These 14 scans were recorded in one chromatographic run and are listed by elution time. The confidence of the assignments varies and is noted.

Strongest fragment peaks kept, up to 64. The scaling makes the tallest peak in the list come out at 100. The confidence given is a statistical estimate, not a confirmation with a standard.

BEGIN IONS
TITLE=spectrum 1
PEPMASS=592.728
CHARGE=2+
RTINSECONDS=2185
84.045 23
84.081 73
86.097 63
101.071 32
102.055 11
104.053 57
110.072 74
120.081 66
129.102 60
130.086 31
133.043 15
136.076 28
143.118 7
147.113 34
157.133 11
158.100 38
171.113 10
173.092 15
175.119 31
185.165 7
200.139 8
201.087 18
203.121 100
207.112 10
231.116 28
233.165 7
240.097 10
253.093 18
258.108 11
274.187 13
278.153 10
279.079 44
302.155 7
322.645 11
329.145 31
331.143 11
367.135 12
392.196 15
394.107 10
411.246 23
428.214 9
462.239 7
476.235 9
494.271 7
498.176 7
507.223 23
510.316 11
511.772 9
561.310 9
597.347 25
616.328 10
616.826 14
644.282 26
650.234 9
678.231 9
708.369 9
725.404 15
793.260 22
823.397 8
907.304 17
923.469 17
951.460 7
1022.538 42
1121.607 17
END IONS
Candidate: C[+39.9949]YSFHDNMK (likely)
Fragment assignments: 110.07 (immonium H); 84.08 (immonium K-NH3); 120.08 (immonium F); 129.10 (y1-H2O); 104.05 (immonium M); 279.08 (a2); 147.11 (y1); 130.09 (y1-NH3); 136.08 (immonium Y); 644.28 (y5); 507.22 (y4); 793.26 (b6); 907.30 (b7); 392.20 (y3); 367.14 (internal-HDN); 322.65 (y5^2+); 278.15 (y2); 394.11 (b3); 678.23 (b5); 650.23 (a5); 498.18 (internal-HDNM)

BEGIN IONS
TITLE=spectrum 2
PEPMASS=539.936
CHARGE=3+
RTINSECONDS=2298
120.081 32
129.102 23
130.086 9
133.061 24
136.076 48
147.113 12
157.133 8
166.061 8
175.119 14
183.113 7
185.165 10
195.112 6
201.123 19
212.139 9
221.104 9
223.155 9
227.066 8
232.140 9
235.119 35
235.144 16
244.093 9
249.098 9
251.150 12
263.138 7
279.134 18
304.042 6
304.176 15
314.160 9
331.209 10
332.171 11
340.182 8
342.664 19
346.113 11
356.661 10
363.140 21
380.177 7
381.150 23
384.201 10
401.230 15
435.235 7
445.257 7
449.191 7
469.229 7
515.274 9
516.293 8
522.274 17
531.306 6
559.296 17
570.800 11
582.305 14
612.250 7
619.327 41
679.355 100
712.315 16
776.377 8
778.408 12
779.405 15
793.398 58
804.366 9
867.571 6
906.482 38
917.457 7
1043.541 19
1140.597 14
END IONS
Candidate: DQHPPHLNPFRPY (near certain)
Fragment assignments: 679.36 (y5); 793.40 (y6); 136.08 (immonium Y); 619.33 (y10^2+); 906.48 (y7); 235.12 (internal-HP); 120.08 (immonium F); 381.15 (b3); 363.14 (b3-H2O); 1043.54 (y8); 279.13 (y2); 522.27 (y8^2+); 559.30 (internal-PPHLN); 712.32 (b6); 304.18 (internal-FR); 401.23 (internal-PFR); 1140.60 (y9); 582.31 (y4); 251.15 (internal-HL); 332.17 (internal-HPP); 570.80 (y9^2+); 356.66 (b6^2+); 244.09 (b2); 223.16 (internal-HL-CO); 515.27 (internal-NPFR); 776.38 (y6-NH3); 227.07 (b2-NH3); 340.18 (y5^2+); 469.23 (internal-HPPH); 445.26 (internal-PPHL); 435.24 (y3); 195.11 (internal-PP)

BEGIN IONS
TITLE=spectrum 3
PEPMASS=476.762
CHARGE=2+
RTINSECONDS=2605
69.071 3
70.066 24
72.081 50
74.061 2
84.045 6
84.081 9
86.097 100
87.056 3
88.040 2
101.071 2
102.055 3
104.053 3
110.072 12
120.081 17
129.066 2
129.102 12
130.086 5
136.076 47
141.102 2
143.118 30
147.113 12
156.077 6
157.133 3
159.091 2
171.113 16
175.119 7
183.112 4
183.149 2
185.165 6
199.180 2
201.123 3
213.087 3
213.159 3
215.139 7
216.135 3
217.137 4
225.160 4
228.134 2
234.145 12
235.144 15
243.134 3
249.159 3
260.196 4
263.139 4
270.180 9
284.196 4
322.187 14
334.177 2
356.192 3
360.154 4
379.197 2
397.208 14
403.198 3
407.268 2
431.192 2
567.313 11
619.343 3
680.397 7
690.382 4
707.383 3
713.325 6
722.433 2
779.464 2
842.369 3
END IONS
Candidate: YVAPDFLK (toss-up)
Fragment assignments: 86.10 (immonium L/I); 72.08 (immonium V); 136.08 (immonium Y); 143.12 (internal-VA-CO); 70.07 (immonium P); 120.08 (immonium F); 171.11 (internal-VA); 235.14 (a2); 129.10 (y1-H2O); 147.11 (y1); 84.08 (immonium K-NH3); 130.09 (y1-NH3); 263.14 (b2); 360.15 (internal-PDF); 690.38 (y6); 260.20 (y2); 213.09 (internal-PD); 619.34 (y5); 431.19 (internal-APDF); 334.18 (b3); 407.27 (y3); 88.04 (immonium D)

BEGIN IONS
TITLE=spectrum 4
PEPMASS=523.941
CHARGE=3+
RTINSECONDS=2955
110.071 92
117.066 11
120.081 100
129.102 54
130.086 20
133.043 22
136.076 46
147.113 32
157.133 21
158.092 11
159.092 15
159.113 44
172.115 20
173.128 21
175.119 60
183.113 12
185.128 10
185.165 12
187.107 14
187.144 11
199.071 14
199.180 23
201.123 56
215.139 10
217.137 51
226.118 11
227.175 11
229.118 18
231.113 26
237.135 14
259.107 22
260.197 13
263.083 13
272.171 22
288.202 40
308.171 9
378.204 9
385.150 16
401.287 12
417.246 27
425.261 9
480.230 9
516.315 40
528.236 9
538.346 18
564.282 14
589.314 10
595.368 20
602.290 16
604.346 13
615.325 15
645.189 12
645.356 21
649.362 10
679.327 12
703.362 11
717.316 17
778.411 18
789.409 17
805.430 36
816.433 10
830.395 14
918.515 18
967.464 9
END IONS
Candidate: LIVHADELAQM[+15.9949]WK (toss-up); or LIVHADELAQMW[+15.9949]K (long shot)
Positional isomers that this scan does not fully resolve.
Fragment assignments under the best match: 110.07 (immonium H); 129.10 (y1-H2O); 147.11 (y1); 199.18 (a2); 130.09 (y1-NH3); 778.41 (b7); 615.33 (y5-CH4SO); 159.09 (immonium W); 679.33 (y5); 703.36 (b12-H2O^2+); 227.18 (b2); 649.36 (b6); 480.23 (y3)

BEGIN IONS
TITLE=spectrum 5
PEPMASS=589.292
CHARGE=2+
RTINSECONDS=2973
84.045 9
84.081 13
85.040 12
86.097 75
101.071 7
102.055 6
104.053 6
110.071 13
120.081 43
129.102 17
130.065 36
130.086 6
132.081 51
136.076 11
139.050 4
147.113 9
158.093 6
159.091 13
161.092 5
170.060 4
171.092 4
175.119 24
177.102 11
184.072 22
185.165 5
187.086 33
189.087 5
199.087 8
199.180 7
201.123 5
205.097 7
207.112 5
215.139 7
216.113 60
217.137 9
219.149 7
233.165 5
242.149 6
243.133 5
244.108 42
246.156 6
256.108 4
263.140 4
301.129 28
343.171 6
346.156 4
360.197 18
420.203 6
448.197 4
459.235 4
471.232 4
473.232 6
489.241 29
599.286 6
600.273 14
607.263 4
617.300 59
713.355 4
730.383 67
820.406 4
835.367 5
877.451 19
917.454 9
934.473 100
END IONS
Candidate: GWGFLQENAR (near certain)
Fragment assignments: 934.47 (y8); 86.10 (immonium L/I); 730.38 (y6); 216.11 (a2); 617.30 (y5); 120.08 (immonium F); 244.11 (b2); 489.24 (y4); 301.13 (b3); 175.12 (y1); 877.45 (y7); 360.20 (y3); 600.27 (y5-NH3); 159.09 (immonium W); 177.10 (internal-GF-CO); 917.45 (y8-NH3); 84.05 (immonium E-H2O); 205.10 (internal-GF); 101.07 (immonium Q); 102.06 (immonium E); 242.15 (internal-LQ); 420.20 (a4); 599.29 (y5-H2O); 343.17 (y3-NH3); 246.16 (y2); 158.09 (y1-NH3); 713.36 (y6-NH3); 471.23 (y4-H2O); 448.20 (b4)

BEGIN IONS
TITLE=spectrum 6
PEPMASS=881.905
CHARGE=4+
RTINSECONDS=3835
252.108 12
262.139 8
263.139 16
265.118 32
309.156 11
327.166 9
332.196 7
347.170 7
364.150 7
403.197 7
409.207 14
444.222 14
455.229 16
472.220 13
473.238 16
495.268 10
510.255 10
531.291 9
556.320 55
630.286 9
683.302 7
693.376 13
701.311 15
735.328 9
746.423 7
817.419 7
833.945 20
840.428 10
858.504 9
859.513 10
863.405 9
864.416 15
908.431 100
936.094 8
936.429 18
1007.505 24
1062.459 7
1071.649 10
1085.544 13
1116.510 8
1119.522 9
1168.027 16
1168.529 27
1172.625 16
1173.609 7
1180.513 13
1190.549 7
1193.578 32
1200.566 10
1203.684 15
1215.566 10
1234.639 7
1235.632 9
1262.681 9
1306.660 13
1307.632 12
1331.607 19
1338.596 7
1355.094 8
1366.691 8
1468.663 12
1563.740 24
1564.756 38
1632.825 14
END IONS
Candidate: PSFASGTAPPGGYPSGEGYYLHMDSSAFHPGGVAR (very likely)
Fragment assignments: 556.32 (y6); 1564.76 (y15-NH3); 1168.53 (y22^2+ isotope); 1563.74 (y15-H2O); 1331.61 (y13); 936.43 (y27^3+ isotope); 1168.03 (y22^2+); 864.42 (y16-NH3^2+); 472.22 (b5-H2O); 693.38 (y7); 1085.54 (y11); 1468.66 (y14); 309.16 (internal-PPGG); 1200.57 (y12); 630.29 (b7-H2O); 327.17 (internal-GTAP); 1119.52 (y21^2+); 936.09 (y27^3+); 1355.09 (y26^2+); 403.20 (b4); 1190.55 (b13)

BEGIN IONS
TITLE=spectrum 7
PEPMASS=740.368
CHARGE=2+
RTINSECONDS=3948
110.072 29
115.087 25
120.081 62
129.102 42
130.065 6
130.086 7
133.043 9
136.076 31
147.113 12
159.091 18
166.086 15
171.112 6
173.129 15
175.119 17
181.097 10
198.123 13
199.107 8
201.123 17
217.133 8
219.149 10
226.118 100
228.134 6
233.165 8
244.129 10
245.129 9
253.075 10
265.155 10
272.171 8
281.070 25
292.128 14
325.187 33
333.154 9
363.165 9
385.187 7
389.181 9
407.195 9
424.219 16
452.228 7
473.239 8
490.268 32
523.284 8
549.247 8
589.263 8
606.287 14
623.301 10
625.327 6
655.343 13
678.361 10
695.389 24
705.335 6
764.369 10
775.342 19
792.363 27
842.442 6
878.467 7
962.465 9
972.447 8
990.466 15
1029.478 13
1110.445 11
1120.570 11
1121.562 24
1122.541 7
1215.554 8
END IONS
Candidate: DKYQAWPTPQVF (near certain)
From protein: Stabilizer of axonemal microtubules 1 (JEQ12_009204, A0A836AFM1); Organism: Ovis aries
Fragment assignments: 226.12 (b2-H2O); 120.08 (immonium F); 325.19 (internal-PQV); 490.27 (y4); 136.08 (immonium Y); 792.36 (b6); 775.34 (b6-NH3); 159.09 (immonium W); 424.22 (internal-PTPQ); 166.09 (y1); 990.47 (b8); 606.29 (b5); 292.13 (internal-YQ); 265.16 (y2); 244.13 (b2); 181.10 (internal-PT-H2O); 764.37 (a6); 363.17 (internal-YQA); 407.20 (b3); 389.18 (b3-H2O); 549.25 (internal-YQAW); 972.45 (b8-H2O); 473.24 (y4-NH3); 589.26 (b5-NH3); 199.11 (internal-PT); 523.28 (internal-PTPQV); 385.19 (internal-WPT); 228.13 (internal-QV); 171.11 (internal-PT-CO)

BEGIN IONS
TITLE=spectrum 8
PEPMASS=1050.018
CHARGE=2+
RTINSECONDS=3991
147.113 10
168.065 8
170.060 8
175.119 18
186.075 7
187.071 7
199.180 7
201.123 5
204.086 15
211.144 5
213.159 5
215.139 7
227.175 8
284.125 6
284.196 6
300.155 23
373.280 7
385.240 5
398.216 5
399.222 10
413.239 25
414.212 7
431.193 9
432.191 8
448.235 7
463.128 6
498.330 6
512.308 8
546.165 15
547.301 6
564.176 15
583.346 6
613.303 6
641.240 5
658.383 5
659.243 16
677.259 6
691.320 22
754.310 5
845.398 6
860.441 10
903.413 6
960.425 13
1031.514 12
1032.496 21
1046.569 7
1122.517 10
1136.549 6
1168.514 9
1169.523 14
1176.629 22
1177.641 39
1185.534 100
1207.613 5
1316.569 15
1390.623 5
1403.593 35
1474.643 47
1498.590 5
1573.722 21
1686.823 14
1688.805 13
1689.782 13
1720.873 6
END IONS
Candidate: ILGELVASMPQGPDNELC[+57.0215]R (near certain)
Fragment assignments: 1185.53 (y10); 1474.64 (y13); 1403.59 (y12); 413.24 (b4); 300.16 (internal-LGE); 691.32 (y5); 1573.72 (y14); 175.12 (y1); 1316.57 (y11); 1686.82 (y15); 960.43 (y8); 399.22 (internal-GELV); 1168.51 (y10-NH3); 227.18 (b2); 199.18 (a2); 187.07 (internal-GE); 448.24 (y3); 903.41 (y7); 284.20 (b3); 213.16 (internal-LV)

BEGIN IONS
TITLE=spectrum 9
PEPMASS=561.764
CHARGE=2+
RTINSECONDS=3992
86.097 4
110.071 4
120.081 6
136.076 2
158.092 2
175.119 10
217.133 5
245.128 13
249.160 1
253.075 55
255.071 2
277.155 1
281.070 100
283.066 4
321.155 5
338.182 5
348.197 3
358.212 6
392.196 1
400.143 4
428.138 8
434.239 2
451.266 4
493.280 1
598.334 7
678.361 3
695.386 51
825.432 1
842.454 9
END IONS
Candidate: C[+39.9949]HFPFIYR (likely)
Fragment assignments: 281.07 (b2); 253.08 (a2); 695.39 (y5); 245.13 (internal-FP); 175.12 (y1); 842.45 (y6); 428.14 (b3); 598.33 (y4); 358.21 (internal-PFI); 120.08 (immonium F); 338.18 (y2); 217.13 (internal-FP-CO); 321.16 (y2-NH3); 110.07 (immonium H); 86.10 (immonium L/I); 451.27 (y3); 400.14 (a3); 678.36 (y5-NH3); 348.20 (y5^2+); 136.08 (immonium Y); 434.24 (y3-NH3); 158.09 (y1-NH3); 392.20 (internal-FPF); 277.16 (internal-IY); 825.43 (y6-NH3); 249.16 (internal-IY-CO)

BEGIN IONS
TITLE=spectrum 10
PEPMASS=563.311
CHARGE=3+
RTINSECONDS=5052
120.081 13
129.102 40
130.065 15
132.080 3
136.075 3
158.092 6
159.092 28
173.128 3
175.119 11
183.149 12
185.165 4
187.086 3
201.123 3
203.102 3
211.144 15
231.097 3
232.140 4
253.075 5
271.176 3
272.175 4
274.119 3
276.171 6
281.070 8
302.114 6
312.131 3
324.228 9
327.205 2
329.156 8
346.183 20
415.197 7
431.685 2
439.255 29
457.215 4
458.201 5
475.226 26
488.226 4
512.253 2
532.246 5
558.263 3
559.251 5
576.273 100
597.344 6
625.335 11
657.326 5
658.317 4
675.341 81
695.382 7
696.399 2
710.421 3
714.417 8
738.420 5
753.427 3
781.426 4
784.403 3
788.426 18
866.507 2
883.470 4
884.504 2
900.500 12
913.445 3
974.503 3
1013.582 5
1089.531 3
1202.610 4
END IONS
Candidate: FKPLLDWLVTENGR (near certain)
Fragment assignments: 576.27 (y5); 675.34 (y6); 439.26 (internal-PLLD); 159.09 (immonium W); 475.23 (y4); 346.18 (y3); 788.43 (y7); 211.14 (internal-PL); 120.08 (immonium F); 900.50 (b7); 183.15 (internal-PL-CO); 625.34 (internal-PLLDW); 175.12 (y1); 324.23 (internal-PLL); 714.42 (b6); 329.16 (y3-NH3); 415.20 (internal-LDW); 276.17 (b2); 158.09 (y1-NH3); 302.11 (internal-DW); 559.25 (y5-NH3); 657.33 (y6-H2O); 738.42 (internal-PLLDWL); 1013.58 (b8); 458.20 (y4-NH3); 658.32 (y6-NH3); 232.14 (y2); 883.47 (b7-NH3); 457.22 (y4-H2O); 1202.61 (y10); 203.10 (internal-TE-CO); 173.13 (internal-VT-CO); 1089.53 (y9); 974.50 (y8); 231.10 (internal-TE); 558.26 (y5-H2O); 201.12 (internal-VT); 274.12 (internal-DW-CO)

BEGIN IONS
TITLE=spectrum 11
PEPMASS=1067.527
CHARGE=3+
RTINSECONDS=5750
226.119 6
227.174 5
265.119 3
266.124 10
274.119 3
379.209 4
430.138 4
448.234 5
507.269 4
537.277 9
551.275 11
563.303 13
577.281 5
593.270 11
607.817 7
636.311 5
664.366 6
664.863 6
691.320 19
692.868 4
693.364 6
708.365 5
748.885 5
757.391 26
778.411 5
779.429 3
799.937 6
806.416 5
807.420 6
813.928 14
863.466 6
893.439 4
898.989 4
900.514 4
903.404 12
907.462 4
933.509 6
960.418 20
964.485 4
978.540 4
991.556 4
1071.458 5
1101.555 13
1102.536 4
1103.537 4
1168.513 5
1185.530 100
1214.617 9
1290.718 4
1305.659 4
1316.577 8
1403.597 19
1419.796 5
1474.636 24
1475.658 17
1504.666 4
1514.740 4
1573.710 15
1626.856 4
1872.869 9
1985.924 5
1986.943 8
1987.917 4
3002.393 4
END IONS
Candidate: AHGLQEGITGHILGELVASMPQGPDNELC[+57.0215]R picked at isotope +1 (near certain)
Fragment assignments: 1185.53 (y10); 757.39 (b15^2+); 1474.64 (y13); 960.42 (y8); 691.32 (y5); 1403.60 (y12); 1573.71 (y14); 813.93 (b16^2+); 1101.56 (b11); 903.40 (y7); 551.28 (b11^2+); 593.27 (y10^2+); 266.12 (b3); 1214.62 (b12); 1872.87 (y17); 1316.58 (y11); 1986.94 (y18 isotope); 607.82 (b12^2+); 226.12 (internal-PQ); 807.42 (b8 isotope); 664.86 (b13^2+ isotope); 863.47 (b17^2+); 693.36 (b14^2+ isotope); 933.51 (b19-H2O^2+); 664.37 (b13^2+); 806.42 (b8); 636.31 (b6); 577.28 (y4); 1071.46 (y9-NH3); 1985.92 (y18); 1168.51 (y10-NH3); 448.23 (y3); 748.89 (b15-NH3^2+); 227.17 (internal-IL); 692.87 (b14^2+); 379.21 (b4); 1626.86 (b16); 507.27 (b5); 898.99 (b18^2+); 907.46 (b9); 964.49 (b10)

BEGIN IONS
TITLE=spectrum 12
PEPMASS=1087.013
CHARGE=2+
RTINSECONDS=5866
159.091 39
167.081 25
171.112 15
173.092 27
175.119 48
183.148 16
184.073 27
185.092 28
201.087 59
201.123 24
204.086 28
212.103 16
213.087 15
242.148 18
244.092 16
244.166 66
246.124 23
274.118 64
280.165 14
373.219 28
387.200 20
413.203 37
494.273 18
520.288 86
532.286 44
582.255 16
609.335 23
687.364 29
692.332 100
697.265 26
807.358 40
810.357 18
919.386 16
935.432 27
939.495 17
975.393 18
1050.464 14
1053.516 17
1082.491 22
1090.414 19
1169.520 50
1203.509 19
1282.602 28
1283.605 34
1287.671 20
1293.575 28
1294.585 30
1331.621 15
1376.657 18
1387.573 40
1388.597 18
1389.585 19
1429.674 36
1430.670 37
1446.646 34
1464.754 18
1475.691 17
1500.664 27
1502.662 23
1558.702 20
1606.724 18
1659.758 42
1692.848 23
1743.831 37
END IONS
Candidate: AELDPSLDFMDSLEHDIPK picked at isotope +1 (likely)
Fragment assignments: 244.17 (y2); 201.09 (b2); 1743.83 (y15); 1446.65 (y12); 173.09 (a2); 609.34 (y5); 1053.52 (y9); 1331.62 (y11)

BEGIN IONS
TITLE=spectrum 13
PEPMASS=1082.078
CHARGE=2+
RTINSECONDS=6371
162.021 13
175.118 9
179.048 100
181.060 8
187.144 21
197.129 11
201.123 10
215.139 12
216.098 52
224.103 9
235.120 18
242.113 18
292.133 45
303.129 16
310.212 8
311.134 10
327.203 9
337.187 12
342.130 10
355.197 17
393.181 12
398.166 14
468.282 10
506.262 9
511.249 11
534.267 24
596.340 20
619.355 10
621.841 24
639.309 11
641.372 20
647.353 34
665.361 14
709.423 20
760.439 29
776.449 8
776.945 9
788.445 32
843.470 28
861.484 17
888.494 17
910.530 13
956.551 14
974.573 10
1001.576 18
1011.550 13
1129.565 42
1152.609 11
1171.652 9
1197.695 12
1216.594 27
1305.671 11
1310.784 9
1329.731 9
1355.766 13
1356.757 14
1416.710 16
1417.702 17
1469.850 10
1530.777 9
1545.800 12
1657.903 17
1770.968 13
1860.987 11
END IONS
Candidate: SQSPGSLLQLPHVEALLTLC[+57.0215] (very likely)
Fragment assignments: 179.05 (y1); 216.10 (b2); 292.13 (y2); 647.35 (internal-PHVEAL); 534.27 (internal-PHVEA); 596.34 (internal-PGSLLQ); 242.11 (internal-SPG); 355.20 (internal-PGSL); 1657.90 (b16); 303.13 (b3); 1770.97 (b17); 1011.55 (b10); 393.18 (y3); 1152.61 (y10); 639.31 (b7-H2O); 468.28 (internal-PGSLL); 619.36 (y5); 224.10 (internal-SPG-H2O); 506.26 (y4)

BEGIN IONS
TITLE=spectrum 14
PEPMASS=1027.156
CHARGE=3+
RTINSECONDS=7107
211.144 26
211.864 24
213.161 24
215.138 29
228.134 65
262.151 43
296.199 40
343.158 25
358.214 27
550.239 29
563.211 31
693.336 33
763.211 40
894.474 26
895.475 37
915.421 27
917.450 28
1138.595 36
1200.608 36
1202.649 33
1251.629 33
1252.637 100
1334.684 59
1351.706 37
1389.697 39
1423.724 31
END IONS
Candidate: VGDMFVEHLSTGMEGVHNLMSYIIQDR picked at isotope +1 (toss-up)
Fragment assignments: 1252.64 (y10); 1389.70 (y11); 895.48 (y7 isotope); 1138.60 (y9); 550.24 (b5); 915.42 (b8); 894.47 (y7)

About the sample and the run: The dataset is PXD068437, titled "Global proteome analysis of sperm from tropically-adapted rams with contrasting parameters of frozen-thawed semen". The sample originates from Ovis aries. Sample conditions: strain: hair sheep. The digesting enzyme was trypsin. Spectra were acquired on Q Exactive Plus.